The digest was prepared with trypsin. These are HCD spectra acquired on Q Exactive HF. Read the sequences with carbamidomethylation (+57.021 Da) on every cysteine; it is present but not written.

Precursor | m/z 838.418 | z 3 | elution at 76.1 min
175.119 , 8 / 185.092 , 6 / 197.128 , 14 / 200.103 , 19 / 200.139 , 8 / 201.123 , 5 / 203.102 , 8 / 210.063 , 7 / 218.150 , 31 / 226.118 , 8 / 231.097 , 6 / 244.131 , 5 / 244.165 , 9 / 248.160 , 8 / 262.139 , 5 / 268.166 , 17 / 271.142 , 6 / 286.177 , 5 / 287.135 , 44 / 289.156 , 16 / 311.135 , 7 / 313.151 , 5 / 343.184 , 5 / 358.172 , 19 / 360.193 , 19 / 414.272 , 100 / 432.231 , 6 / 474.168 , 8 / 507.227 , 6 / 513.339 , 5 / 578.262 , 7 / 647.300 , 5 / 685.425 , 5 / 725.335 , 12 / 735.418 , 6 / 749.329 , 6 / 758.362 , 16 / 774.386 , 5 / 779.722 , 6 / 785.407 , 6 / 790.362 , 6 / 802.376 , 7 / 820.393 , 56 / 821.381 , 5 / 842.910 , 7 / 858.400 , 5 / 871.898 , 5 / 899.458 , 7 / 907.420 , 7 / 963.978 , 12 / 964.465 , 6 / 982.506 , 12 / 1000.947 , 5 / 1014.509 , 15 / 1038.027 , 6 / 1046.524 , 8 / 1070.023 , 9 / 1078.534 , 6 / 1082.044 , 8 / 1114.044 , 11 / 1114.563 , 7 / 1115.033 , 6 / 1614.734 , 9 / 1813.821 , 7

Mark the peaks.
y4 (414.272), b3 (287.135), y2 (218.150), b4 (358.172), int AQ (200.103), int AVP (268.166), y18(2+) (1014.509), int VP (197.128), y18-64(2+) (982.506), y17(2+) (963.978), y20(2+) (1114.044), y19-17(2+) (1070.023), y2-18 (200.139), int TE-28 (203.102), y15(2+) (842.910), y16(2+) (899.458), y19(2+) (1078.534), y14(2+) (785.407), int TE (231.097), int AQA (271.142), y5 (513.339), b18(2+) (1000.947), y2-17 (201.123), y7 (685.425)

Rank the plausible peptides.
1. SAQAQTELDESHRDIM[Oxidation]TAVPVAK 99%

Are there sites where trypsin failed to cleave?
The number of missed sites is 1: after R13.

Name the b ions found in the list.
b3, b4 and b18.

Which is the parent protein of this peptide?
Dynein regulatory complex subunit 4 (CELE_Y18D10A.11, Q9XW20, Caenorhabditis elegans), residues 178 to 200.

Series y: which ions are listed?
y2, y4, y5, y7, y14, y15, y16, y17, y18, y19 and y20.